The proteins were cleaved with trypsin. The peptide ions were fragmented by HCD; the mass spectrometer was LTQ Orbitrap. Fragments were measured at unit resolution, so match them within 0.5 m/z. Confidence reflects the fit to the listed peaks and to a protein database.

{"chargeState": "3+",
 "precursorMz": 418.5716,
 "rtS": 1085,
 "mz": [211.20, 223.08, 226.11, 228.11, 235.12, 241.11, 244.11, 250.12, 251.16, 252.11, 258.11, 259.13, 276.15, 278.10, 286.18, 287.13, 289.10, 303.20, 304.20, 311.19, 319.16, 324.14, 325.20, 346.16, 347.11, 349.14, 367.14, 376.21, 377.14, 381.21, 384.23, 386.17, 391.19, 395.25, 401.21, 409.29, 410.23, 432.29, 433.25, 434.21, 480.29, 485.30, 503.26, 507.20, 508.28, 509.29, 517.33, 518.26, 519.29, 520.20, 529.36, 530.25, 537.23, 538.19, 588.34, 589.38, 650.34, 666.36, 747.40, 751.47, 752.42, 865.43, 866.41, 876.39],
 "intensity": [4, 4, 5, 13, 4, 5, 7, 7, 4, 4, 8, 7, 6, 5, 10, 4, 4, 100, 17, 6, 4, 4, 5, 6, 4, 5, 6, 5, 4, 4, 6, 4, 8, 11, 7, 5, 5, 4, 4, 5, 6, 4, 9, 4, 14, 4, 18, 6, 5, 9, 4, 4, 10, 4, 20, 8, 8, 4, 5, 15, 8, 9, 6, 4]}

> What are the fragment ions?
[(258.11, "b2-H2O"), (276.15, "b2"), (303.20, "y2"), (376.21, "y6++"), (401.21, "y3-NH3"), (433.25, "y7++"), (485.30, "b4-H2O"), (503.26, "b4"), (517.33, "y4"), (518.26, "y4 isotope"), (588.34, "y5"), (589.38, "y5 isotope"), (666.36, "b5"), (751.47, "y6"), (752.42, "y6 isotope"), (865.43, "y7"), (866.41, "y7 isotope")]

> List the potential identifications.
FKLNYAVDKR, 99%

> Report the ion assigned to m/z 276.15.
That peak, m/z 276.15, is b2: the first 2 residues (FK), charge 1+.

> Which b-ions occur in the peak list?
b2, b4 and b5.

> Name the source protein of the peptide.
ESF1 homolog (ESF1, Q9H501), residues 47 to 56.

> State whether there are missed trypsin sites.
2 in total, after K2 and K9.